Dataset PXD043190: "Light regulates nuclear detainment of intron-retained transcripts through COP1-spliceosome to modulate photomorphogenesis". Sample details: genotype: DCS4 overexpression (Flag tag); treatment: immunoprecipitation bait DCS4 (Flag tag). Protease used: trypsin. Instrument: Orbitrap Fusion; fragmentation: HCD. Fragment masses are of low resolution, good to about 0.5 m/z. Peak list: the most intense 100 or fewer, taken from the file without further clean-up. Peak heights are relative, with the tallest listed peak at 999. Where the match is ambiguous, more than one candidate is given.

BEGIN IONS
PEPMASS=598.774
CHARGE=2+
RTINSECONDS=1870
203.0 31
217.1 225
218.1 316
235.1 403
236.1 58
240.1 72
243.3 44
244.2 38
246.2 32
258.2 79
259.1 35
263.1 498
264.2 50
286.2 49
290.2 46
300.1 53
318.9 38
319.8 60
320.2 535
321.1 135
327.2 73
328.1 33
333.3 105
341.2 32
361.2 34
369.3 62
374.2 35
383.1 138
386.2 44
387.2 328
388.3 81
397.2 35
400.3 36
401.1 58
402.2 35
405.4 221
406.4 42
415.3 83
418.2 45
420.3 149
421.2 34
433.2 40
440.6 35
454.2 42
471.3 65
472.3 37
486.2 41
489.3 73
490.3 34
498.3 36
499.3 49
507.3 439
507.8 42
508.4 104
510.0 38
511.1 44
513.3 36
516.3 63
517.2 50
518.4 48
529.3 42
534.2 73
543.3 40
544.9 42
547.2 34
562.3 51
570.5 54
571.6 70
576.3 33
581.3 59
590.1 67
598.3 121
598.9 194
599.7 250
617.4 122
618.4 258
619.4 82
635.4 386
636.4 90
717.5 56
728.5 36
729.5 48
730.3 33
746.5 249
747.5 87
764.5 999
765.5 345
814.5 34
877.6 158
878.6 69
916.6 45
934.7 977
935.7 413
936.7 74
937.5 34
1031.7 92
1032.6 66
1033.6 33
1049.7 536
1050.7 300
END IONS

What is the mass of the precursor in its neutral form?
1195.533 Da [(m/z − 1.00728) × 2].

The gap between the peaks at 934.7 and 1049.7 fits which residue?
A residue mass of 115.0, that of aspartate (D), matches the observed gap of 115.0.

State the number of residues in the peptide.
It contains 11 residues.

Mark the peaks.
218.1 [y2] | 235.1 [a2] | 263.1 [b2] | 320.2 [b3] | 333.3 [y3] | 383.1 [y7(2+)] | 405.4 [a4] | 415.3 [b4-18] | 420.3 [y4] | 421.2 [y4 isotope] | 433.2 [b4] | 489.3 [y5-18] | 507.3 [y5] | 562.3 [b5] | 617.4 [y6-18] | 618.4 [y6-17] | 619.4 [y6-17 isotope] | 635.4 [y6] | 636.4 [y6 isotope] | 746.5 [y7-18] | 747.5 [y7-18 isotope] | 764.5 [y7] | 765.5 [y7 isotope] | 877.6 [y8] | 878.6 [y8 isotope] | 916.6 [y9-18] | 934.7 [y9] | 935.7 [y9 isotope] | 1031.7 [y10-18] | 1049.7 [y10]

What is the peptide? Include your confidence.
FDGLEQSSDAK
Posterior probability: 99%

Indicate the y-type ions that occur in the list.
y2, y3, y4, y5, y6, y7, y8, y9 and y10.

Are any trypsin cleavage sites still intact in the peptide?
No missed cleavages.